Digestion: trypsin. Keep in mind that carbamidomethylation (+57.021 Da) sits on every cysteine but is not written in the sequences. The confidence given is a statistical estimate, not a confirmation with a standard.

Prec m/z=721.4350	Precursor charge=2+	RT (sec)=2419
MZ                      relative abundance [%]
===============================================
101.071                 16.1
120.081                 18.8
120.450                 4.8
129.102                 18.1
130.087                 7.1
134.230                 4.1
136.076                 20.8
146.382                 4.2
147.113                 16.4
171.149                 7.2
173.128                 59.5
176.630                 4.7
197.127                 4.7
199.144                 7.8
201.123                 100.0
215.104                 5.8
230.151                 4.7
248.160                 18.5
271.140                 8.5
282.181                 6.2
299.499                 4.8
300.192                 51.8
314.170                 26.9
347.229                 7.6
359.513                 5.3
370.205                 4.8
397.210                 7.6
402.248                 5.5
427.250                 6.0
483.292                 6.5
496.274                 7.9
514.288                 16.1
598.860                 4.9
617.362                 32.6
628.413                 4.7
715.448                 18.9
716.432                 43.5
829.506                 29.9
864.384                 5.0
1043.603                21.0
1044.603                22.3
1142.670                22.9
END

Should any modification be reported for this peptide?
No.

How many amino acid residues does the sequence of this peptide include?
Residues: 14.

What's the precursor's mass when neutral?
1440.855 Da, found by subtracting 1.00728 from the m/z and multiplying the difference by 2.

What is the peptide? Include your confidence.
SLVVDVIVGNVVTK, probability 99%

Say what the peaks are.
y1-H2O = 129.102 | y1-NH3 = 130.087 | y1 = 147.113 | int. VV-CO = 171.149 | a2 = 173.128 | int. VV = 199.144 | b2 = 201.123 | int. VD = 215.104 | y2-H2O = 230.151 | y2 = 248.160 | int. VGN = 271.140 | b3-H2O = 282.181 | b3 = 300.192 | int. VVD = 314.170 | y3 = 347.229 | b5-H2O = 496.274 | b5 = 514.288 | y6 = 617.362 | y7 = 716.432 | y10 = 1043.603 | y10 M+1 = 1044.603 | y11 = 1142.670

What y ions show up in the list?
y1, y2, y3, y6, y7, y10 and y11.

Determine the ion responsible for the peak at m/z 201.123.
It is b2 at m/z 201.123: the first 2 residues (SL), charge 1+.

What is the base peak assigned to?
Peak at m/z 201.123, assigned b2: the first 2 residues (SL), charge 1+.